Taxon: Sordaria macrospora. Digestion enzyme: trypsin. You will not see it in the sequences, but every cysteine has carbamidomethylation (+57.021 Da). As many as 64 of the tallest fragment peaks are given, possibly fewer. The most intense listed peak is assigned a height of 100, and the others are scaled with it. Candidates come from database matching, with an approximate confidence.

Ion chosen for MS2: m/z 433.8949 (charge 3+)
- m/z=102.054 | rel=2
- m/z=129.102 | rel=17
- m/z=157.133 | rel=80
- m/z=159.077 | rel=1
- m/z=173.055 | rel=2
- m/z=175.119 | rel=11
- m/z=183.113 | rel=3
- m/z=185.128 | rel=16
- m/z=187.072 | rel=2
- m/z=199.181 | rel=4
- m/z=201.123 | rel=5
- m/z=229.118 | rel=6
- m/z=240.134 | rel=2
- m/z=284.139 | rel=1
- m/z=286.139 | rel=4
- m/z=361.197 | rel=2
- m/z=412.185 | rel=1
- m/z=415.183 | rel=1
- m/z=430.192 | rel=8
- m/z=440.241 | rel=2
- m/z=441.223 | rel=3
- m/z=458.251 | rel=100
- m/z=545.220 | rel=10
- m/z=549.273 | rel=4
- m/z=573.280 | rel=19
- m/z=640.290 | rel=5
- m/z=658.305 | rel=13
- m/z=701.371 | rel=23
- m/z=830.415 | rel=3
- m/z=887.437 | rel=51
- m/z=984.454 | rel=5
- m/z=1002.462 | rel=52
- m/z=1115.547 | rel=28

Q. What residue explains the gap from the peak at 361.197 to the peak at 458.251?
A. The step is 97.054; proline (P) has residue mass 97.053 and matches it.

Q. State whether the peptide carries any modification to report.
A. No, none.

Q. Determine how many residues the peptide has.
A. 11 residues long.

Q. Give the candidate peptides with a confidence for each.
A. AIIDGEKDPWR [99%]

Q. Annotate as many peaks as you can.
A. 175.119 (y1), 361.197 (y2), 458.251 (y3), 573.280 (y4), 701.371 (y5), 830.415 (y6), 887.437 (y7), 1002.462 (y8), 1115.547 (y9), 185.128 (b2), 440.241 (y3-H2O), 441.223 (y3-NH3), 984.454 (y8-H2O), 549.273 (y9-H2O^2), 157.133 (a2), 159.077 (int. GE-CO), 173.055 (int. DG), 187.072 (int. GE), 201.123 (int. ID-CO), 229.118 (int. ID), 284.139 (int. PW), 286.139 (int. IDG), 415.183 (int. IDGE), 430.192 (int. DGEK), 102.054 (immonium E)

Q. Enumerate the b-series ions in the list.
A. b2.

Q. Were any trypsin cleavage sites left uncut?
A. 1 found, after K7.

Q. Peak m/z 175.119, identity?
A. The ion y1 accounts for m/z 175.119: the last residue (R), charge 1+.